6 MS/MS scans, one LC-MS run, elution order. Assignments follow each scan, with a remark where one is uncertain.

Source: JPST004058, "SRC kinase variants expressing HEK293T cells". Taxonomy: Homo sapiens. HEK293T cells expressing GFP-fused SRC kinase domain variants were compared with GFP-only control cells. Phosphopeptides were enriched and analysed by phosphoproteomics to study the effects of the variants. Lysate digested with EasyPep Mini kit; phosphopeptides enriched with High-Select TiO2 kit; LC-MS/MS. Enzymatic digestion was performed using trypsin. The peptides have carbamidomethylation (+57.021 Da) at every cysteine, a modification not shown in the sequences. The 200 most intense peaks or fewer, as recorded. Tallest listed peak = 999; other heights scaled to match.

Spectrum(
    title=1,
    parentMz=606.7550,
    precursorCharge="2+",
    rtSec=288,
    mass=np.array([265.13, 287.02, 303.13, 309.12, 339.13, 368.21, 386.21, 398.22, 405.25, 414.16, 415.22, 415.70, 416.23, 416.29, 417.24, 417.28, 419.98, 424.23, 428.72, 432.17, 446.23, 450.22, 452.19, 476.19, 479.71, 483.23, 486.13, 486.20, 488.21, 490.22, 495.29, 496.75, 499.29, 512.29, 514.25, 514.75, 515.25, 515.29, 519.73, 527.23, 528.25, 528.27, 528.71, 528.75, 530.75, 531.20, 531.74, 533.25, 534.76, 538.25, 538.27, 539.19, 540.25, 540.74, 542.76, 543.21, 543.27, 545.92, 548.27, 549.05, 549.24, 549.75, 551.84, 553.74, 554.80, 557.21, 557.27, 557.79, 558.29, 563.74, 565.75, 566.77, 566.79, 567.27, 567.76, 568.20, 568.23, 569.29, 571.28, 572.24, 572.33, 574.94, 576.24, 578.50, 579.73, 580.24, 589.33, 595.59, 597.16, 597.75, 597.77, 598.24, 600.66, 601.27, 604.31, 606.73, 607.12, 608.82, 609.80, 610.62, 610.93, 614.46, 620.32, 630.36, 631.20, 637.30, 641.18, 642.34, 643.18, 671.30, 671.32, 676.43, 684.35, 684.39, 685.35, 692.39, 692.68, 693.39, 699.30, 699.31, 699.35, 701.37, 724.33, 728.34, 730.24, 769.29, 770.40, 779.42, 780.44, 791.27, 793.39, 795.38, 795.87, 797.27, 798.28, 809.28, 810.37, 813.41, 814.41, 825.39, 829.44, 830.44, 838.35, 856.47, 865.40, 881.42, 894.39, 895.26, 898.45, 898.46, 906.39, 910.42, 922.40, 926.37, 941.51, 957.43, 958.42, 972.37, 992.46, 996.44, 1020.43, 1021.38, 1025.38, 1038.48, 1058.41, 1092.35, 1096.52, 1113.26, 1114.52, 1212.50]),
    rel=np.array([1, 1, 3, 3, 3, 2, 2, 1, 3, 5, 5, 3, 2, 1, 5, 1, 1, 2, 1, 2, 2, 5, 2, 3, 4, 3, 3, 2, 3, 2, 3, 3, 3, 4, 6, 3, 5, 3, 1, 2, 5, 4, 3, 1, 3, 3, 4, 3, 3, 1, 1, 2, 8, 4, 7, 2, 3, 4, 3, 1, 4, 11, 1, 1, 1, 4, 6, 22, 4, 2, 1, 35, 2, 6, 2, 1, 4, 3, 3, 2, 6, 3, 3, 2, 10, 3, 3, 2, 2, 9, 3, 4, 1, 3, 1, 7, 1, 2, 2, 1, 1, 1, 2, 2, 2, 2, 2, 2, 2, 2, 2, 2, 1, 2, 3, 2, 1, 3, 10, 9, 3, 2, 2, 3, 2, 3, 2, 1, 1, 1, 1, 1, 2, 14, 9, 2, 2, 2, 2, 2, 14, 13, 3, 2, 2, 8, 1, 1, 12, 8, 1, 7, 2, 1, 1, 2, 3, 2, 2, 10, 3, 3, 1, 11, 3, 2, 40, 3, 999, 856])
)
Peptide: SES(ph)QERPGSR - more likely than not; S(ph)ESQERPGSR - less likely
These differ only in where the modification sits.
Peak labels for the first candidate:
y5	572.33
y6 +E	701.37
y7 +Q	829.44
y7++	415.22
y8 +S(ph)	996.44
b5	641.18
b6 +R	797.27
b8++ +PG	476.19
y6-NH3	684.35
y8-H3PO4	898.45
y9-H3PO4++	514.25
b4-H3PO4	414.16
b5-H3PO4	543.21
b6-H3PO4	699.30
b9-NH3	1021.38
a6	769.29
p-H2O++	597.75
p	1212.50
y9-H3PO4++ isotope	514.75
b6 isotope	798.28
y7 isotope	830.44

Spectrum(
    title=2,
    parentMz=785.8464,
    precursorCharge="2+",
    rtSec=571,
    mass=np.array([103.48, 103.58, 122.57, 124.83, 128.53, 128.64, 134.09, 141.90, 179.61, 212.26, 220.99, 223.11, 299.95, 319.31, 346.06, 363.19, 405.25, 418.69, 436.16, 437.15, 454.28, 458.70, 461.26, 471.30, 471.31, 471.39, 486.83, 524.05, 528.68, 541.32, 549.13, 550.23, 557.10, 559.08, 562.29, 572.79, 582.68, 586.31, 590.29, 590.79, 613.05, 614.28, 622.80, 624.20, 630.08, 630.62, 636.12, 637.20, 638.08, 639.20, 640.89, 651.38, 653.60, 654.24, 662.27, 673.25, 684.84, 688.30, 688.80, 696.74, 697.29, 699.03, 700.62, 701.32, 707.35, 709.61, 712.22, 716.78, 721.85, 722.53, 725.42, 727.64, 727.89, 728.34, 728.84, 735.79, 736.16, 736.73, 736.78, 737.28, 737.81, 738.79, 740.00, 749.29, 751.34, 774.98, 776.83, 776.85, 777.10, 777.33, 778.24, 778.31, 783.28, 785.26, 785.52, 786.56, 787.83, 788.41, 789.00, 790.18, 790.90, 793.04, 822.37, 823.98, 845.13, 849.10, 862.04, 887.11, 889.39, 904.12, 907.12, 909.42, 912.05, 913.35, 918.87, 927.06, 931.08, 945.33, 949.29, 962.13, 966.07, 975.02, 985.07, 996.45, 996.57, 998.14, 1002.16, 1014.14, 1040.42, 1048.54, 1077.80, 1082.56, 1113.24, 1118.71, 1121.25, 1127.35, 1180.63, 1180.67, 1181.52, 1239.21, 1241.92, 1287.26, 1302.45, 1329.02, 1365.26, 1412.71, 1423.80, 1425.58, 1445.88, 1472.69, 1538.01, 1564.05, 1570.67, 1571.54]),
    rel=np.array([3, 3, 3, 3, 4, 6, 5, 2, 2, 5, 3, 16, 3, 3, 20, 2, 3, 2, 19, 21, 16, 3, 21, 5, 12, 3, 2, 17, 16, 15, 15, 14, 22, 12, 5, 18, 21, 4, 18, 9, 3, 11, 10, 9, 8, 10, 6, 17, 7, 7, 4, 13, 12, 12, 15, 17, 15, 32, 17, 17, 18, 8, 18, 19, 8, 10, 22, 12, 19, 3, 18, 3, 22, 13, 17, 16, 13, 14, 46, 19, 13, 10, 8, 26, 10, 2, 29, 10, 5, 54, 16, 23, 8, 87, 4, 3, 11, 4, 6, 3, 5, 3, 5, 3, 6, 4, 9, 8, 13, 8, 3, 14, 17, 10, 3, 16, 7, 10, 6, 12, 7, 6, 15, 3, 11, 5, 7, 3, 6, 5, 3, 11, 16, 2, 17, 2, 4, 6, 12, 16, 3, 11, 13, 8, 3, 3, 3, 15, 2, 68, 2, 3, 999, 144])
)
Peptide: SSESPSSSPSS(ph)PARK - more likely than not; SSESPSSSPS(ph)SPARK - less likely; SSESPSSS(ph)PSSPARK - less likely
These differ only in where the modification sits.
Peak labels for the first candidate:
y4	471.31
y7 +PSS(ph)	822.37
y8 +S	909.42
y9 +S	996.45
b7	662.27
b8 +S	749.29
y4-NH3	454.28
y11-H3PO4	1082.56
p-H2O++	776.83
p-NH3++	777.33
p	1570.67

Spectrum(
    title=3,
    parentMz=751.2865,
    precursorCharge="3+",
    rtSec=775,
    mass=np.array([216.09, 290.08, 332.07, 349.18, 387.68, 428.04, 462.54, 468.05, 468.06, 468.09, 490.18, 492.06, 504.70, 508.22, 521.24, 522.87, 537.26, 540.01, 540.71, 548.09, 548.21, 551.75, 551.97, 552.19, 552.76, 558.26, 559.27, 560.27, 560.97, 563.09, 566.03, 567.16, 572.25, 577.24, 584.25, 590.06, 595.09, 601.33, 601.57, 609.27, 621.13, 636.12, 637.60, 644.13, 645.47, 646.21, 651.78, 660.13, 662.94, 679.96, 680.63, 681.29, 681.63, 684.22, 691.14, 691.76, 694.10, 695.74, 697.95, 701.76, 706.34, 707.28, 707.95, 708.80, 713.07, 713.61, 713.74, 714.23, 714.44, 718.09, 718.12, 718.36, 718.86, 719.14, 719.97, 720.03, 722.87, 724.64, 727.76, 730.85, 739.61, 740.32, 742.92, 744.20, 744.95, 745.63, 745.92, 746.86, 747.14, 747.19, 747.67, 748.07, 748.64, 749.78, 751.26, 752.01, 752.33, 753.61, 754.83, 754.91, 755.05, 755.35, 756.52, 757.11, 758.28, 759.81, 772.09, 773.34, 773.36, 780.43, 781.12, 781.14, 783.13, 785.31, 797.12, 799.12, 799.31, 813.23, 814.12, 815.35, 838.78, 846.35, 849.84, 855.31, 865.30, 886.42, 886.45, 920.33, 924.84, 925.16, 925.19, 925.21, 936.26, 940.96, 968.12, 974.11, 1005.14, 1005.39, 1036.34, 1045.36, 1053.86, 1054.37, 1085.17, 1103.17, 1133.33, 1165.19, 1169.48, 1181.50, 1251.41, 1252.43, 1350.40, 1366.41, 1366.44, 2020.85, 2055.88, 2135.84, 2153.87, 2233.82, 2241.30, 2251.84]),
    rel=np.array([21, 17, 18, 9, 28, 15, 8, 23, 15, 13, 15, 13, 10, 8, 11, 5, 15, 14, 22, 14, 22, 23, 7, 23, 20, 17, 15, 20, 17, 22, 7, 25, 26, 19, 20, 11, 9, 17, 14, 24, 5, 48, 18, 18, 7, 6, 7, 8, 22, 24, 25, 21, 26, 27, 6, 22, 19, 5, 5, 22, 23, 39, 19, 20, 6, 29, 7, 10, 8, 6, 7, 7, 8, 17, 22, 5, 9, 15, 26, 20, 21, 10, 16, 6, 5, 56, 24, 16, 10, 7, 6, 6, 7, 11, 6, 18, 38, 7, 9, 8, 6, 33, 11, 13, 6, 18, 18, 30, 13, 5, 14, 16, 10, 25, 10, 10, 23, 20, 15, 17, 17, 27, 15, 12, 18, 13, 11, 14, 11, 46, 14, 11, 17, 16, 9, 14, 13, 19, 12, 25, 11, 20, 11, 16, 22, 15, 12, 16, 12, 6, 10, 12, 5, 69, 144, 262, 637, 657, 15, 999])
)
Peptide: QRGSET(ph)DT(ph)DSEIHESASDK - more likely than not; QRGS(ph)ET(ph)DTDSEIHESASDK - less likely; QRGS(ph)ETDT(ph)DSEIHESASDK - less likely
These differ only in where the modification sits.
Peak labels for the first candidate:
y7	773.34
y8 +I	886.42
y10++ +SE	551.75
y11++ +D	609.27
b5	558.26
b11	1366.41
y14-H2O++	838.78
b9-NH3++	567.16
p	2251.84

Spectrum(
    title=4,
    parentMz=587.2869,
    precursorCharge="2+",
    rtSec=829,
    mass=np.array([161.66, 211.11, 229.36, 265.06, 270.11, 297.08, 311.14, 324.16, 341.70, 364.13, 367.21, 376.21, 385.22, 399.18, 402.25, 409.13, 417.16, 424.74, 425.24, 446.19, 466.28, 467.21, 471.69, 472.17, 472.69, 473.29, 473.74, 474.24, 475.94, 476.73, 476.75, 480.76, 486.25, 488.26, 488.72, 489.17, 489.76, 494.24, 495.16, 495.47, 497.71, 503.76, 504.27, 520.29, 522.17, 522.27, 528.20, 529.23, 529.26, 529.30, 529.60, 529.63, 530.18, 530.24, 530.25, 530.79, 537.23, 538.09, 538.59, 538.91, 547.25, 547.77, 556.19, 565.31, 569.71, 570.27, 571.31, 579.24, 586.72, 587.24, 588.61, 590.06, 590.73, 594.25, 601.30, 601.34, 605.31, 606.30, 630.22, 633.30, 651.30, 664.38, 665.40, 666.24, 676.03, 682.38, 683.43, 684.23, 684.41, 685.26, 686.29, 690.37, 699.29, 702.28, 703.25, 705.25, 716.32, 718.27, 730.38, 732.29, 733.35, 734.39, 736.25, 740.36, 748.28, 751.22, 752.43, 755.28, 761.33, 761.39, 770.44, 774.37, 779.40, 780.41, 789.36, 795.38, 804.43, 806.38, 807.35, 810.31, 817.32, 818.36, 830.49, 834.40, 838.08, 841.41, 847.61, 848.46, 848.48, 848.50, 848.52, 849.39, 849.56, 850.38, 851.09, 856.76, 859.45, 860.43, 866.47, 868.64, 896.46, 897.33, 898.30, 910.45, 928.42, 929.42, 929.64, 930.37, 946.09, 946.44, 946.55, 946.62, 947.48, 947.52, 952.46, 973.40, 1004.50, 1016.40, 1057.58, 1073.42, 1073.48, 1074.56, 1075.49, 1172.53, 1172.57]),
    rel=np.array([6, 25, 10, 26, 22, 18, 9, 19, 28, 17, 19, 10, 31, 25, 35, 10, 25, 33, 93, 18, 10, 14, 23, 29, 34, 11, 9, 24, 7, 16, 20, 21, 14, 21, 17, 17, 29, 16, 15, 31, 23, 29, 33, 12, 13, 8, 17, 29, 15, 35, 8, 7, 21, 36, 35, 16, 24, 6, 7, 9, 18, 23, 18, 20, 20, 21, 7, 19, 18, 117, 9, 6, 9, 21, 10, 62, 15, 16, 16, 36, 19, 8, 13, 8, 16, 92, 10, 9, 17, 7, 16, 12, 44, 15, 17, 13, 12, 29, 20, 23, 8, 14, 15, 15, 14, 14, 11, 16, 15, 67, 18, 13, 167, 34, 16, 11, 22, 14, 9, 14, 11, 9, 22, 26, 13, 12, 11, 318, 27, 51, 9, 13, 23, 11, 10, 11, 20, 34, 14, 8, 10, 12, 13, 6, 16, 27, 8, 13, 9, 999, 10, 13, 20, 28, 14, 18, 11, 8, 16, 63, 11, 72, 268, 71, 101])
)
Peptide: VQPS(ph)PTVHTK - more likely than not
Peak labels:
y3 +HTK	385.22
y6 +PTV	682.38
y6++	341.70
y7 +S(ph)	849.39
y8 +P	946.44
b7	789.36
y3-H2O	367.21
y4-H2O	466.28
y6-H2O	664.38
y7-H3PO4++	376.21
y8-H3PO4	848.46
y8-H2O	928.42
y8-NH3	929.42
y8-H3PO4++	424.74
y9-NH3++	529.23
b2-NH3	211.11
internal PS(ph)PTVH	699.29
y7 isotope	850.38

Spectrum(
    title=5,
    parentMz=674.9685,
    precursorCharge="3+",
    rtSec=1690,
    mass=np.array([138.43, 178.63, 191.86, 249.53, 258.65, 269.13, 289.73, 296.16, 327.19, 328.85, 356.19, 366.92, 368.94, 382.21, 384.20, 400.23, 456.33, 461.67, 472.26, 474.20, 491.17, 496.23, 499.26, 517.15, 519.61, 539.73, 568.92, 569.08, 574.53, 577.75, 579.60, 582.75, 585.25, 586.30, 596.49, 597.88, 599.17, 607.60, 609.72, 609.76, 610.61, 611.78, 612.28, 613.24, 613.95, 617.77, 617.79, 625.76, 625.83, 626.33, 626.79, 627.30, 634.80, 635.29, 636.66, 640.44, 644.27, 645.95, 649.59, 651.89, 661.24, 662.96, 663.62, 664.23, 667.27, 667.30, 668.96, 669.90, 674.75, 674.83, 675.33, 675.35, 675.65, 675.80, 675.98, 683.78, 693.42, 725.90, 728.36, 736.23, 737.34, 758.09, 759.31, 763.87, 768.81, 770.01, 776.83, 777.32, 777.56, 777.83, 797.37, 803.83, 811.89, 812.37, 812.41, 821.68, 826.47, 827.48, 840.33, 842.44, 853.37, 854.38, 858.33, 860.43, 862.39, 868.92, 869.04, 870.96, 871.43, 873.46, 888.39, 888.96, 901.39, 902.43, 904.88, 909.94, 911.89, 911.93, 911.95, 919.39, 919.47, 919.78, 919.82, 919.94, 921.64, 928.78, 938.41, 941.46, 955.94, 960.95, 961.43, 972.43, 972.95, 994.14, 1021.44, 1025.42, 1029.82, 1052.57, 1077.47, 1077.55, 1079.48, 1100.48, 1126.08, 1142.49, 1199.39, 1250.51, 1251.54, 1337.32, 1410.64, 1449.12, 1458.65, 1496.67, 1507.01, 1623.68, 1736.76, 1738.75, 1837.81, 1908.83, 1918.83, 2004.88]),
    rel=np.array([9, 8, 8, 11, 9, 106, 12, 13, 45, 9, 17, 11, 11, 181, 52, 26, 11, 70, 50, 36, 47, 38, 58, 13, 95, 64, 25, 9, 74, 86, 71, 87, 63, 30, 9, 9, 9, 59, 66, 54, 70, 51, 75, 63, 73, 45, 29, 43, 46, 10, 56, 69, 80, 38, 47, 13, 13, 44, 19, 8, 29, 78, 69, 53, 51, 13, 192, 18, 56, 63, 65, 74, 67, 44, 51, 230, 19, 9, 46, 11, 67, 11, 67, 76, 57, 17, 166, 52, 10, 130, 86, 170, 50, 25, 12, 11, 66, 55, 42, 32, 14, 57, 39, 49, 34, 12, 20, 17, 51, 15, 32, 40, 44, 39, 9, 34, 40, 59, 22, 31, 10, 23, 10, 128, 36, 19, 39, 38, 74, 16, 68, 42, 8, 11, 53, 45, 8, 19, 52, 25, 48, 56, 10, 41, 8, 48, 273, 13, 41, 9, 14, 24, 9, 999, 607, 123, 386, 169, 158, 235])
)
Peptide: NATLAWDSSHSSIQNS(ph)PK - highly likely; NATLAWDSSHSS(ph)IQNSPK - less likely
These differ only in where the modification sits.
Peak labels for the first candidate:
y7	853.37
y9 +HS	1077.47
y11 +SS	1251.54
y12++ +D	683.78
y13++ +W	776.83
y14 +A	1623.68
y15 +L	1736.76
y15+++	579.60
y16 +T	1837.81
y17 +A	1908.83
y8-H3PO4	842.44
y12-H3PO4++	634.80
y14-NH3++	803.83
b3-H2O	269.13
b4-H2O	382.21
p-H2O+++	668.96
internal TLAW	472.26

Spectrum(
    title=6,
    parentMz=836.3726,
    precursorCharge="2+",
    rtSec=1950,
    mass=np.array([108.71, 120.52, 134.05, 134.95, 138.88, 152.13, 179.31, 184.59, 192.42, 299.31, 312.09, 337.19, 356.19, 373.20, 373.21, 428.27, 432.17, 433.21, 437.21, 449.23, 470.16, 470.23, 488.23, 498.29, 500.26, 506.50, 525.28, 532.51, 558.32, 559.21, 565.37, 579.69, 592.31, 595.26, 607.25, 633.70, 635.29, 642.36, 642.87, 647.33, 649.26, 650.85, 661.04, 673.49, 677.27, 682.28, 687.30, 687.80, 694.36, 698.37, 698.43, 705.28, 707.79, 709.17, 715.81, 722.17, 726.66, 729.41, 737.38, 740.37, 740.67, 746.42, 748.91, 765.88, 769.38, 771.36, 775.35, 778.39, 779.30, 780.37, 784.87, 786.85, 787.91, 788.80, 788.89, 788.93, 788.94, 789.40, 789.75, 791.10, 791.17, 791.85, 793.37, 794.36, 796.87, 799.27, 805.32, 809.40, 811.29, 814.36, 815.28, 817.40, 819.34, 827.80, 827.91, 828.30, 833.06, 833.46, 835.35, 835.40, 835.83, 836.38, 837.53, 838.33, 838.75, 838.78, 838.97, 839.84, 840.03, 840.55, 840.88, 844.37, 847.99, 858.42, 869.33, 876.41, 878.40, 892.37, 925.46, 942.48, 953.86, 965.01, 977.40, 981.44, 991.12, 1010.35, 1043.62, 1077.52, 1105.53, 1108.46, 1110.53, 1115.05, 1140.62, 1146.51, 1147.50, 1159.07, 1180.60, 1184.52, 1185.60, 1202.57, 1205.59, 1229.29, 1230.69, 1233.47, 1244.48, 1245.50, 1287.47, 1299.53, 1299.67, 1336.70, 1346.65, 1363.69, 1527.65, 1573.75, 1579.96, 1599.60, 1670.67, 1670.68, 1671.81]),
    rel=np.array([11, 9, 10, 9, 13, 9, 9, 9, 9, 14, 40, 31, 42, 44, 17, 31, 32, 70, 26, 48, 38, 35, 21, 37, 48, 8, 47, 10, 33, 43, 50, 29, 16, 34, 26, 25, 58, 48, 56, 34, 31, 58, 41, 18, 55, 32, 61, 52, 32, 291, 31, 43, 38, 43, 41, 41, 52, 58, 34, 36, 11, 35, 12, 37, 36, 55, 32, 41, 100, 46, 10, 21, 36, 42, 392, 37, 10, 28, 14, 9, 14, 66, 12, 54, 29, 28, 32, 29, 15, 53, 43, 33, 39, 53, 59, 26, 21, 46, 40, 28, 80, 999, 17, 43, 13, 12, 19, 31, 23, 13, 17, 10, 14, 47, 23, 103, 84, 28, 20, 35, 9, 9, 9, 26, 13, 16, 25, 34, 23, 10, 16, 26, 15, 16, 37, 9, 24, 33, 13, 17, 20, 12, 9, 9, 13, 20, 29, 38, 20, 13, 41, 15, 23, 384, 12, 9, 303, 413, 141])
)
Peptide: WLKS(ph)PTT(ph)PIDPEK - about even; WLKS(ph)PT(ph)TPIDPEK - less likely
These differ only in where the modification sits.
Peak labels for the first candidate:
y3 +PEK	373.20
y4 +D	488.23
y6 +PI	698.37
y10	1244.48
b3 +WLK	428.27
b4 +S(ph)	595.26
b6 +PT	793.37
b9 +T(ph)PI	1184.52
b10 +D	1299.53
y3-NH3	356.19
y4-H2O	470.23
y10-H3PO4	1146.51
y12-H3PO4++	694.36
b6-H2O	775.35
b7-H3PO4	876.41
p++	836.38